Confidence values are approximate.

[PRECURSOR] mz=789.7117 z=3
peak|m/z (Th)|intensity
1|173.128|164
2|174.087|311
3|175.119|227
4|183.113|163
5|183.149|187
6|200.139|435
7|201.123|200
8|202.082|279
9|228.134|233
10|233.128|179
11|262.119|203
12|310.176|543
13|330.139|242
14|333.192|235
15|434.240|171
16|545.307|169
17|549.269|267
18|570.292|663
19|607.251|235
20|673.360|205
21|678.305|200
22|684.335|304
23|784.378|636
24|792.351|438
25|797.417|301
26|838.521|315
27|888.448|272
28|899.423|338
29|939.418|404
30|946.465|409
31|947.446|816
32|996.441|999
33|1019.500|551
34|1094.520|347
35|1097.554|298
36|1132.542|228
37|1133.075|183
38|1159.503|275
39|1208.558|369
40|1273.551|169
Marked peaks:
310.18	y2
570.29	y4
684.34	y5
797.42	y6
1097.55	y8
549.27	y8(2+)
888.45	y13(2+)
1019.50	y15(2+)
202.08	b2
330.14	b3
899.42	b14(2+)
174.09	a2
Call: NSQFDFLRFDHYLNPYYK
P(correct): 90%
Modified residues: none
Chemical formula: C113H151N27O30
Error: +0.5 ppm
Intensity explained: 33%
Protein match: Splicing factor, suppressor of white-apricot homolog (Sfswap, Q3USH5)
Measured neutral mass: 2366.113 Da
Probably co-isolated: KPGADLSDYFNYGFNEDTWK, 3+, precursor 789.69. Ions: y2 333.19, y3 434.24, y5 678.31, b8 784.38, y6 792.35, y7 939.42, b9 947.45, y8 996.44, b10 1094.52, y9 1159.50, b11 1208.56, y10 1273.55

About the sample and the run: This one is from Mus musculus. The sample: material: nuclear extract; extract: GFP-trap immunoprecipitate. The proteins were cleaved with trypsin. Spectra were acquired by HCD fragmentation; the instrument was Q Exactive HF-X.